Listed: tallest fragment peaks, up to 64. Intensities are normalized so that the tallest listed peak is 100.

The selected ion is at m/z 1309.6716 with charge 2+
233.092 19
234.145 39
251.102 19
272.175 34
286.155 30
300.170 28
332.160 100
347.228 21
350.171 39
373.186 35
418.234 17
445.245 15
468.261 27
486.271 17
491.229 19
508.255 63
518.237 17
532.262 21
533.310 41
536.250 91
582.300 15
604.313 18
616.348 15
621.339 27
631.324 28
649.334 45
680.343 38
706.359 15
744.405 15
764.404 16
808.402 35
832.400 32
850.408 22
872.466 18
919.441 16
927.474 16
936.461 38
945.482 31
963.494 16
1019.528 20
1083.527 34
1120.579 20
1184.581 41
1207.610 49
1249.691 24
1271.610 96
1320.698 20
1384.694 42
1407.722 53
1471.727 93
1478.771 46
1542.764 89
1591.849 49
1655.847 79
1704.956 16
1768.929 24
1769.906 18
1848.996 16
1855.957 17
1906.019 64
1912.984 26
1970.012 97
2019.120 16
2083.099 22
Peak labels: 233.092 b2-H2O, 234.145 y2, 251.102 b2, 272.175 internal-WI-CO, 286.155 internal-VW, 300.170 internal-WI, 332.160 b3-H2O, 347.228 y3, 350.171 b3, 373.186 internal-SVW, 486.271 internal-SVWI, 508.255 a4, 518.237 b4-H2O, 533.310 y4, 536.250 b4, 616.348 y5-CH4SO, 621.339 a5, 631.324 b5-H2O, 649.334 b5, 680.343 y5, 706.359 b6, 744.405 y6-CH4SO, 808.402 y6, 832.400 b8-H2O, 850.408 b8, 872.466 y7-CH4SO, 919.441 y7-NH3, 936.461 y7, 945.482 b9-H2O, 963.494 b9, 1019.528 y8-CH4SO, 1083.527 y8, 1120.579 y9-CH4SO, 1184.581 y9, 1207.610 y10-CH4SO, 1271.610 y10, 1320.698 y11-CH4SO, 1384.694 y11, 1407.722 y12-CH4SO, 1471.727 y12, 1478.771 y13-CH4SO, 1542.764 y13, 1591.849 y14-CH4SO, 1655.847 y14, 1768.929 y15, 1848.996 y17-CH4SO, 1855.957 y16, 1906.019 y18-CH4SO, 1912.984 y17, 1970.012 y18, 2083.099 y19
Candidate sequences:
  YSVWIGGSILASLSTFQQM[Oxidation]WISK - 99%
Modified residues: oxidation on M19; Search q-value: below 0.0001

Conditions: The specimen is from Mus musculus. The sample: strain: NRAS-mutated mouse melanoma cells; material: cultured melanoma cells; medium: HAM F-12 with 10% fetal bovine serum; extract: anti-ARAF immunoprecipitation, on-bead tryptic digest. Proteins were cut into peptides with trypsin. MS2 spectra: HCD, acquired on Q Exactive HF-X.